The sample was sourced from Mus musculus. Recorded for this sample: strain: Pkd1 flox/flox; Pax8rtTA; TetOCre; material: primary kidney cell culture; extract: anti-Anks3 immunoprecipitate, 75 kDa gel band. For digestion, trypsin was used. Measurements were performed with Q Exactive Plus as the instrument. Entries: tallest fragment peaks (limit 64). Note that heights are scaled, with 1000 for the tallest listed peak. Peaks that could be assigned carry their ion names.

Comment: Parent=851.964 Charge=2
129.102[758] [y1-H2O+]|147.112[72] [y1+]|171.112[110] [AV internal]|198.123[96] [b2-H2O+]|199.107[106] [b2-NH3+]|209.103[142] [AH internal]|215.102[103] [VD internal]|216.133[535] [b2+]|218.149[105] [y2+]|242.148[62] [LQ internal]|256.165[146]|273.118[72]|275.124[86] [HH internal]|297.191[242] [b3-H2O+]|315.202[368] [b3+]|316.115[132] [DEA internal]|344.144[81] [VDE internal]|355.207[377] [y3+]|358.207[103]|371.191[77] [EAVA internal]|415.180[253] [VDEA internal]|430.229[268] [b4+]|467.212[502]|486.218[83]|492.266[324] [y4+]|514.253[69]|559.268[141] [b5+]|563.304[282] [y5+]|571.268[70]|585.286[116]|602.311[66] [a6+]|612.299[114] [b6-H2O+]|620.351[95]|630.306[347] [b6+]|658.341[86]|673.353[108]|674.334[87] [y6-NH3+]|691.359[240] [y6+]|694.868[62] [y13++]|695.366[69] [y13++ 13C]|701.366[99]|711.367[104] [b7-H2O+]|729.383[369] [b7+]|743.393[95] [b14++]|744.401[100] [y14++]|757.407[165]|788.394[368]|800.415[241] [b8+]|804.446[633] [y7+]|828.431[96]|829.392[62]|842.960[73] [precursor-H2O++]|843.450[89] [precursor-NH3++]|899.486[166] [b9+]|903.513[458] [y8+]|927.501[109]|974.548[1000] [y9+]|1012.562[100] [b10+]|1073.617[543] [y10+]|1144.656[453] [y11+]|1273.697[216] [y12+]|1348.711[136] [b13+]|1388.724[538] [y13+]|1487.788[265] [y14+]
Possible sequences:
1. SKVDEAVAVLQAHHAK, 99%
Modifications: none
Molecular formula: C74H123N23O23
Monoisotopic mass: 1701.9162 Da
Intensity explained: 83%
Bond coverage: 14 of 15
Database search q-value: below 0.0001
Source protein: Polyadenylate-binding protein (Pabpc4, Q6PHQ9)
Position in protein: 630-645
Protein's organism: Mus musculus
Measured neutral mass: 1701.913 Da